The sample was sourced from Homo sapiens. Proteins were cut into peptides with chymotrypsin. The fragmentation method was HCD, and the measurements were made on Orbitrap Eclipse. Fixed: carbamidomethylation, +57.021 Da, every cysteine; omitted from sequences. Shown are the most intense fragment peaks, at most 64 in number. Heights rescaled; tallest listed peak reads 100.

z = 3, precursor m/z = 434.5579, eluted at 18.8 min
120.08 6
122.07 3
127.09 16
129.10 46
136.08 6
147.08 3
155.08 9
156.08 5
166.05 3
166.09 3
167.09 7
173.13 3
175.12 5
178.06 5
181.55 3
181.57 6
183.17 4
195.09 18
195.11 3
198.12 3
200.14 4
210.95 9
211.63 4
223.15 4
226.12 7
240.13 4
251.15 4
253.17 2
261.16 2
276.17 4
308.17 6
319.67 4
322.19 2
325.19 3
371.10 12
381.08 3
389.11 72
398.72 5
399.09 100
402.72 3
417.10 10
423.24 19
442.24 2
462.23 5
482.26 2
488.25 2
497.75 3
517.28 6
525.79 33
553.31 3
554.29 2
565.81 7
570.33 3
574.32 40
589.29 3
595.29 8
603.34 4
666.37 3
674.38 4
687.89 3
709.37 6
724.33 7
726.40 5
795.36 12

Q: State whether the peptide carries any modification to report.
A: No, none.

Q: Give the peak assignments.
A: y1 166.09; y2 322.19; y3 423.24; y5 595.29; y6 724.33; y7 795.36; y8(2+) 462.23; y9(2+) 497.75; y10(2+) 554.29; b2 195.09; b3 308.17; a2 167.09; imm(F) 120.08

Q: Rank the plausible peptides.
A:
* GHIAKAEGDTRF | firm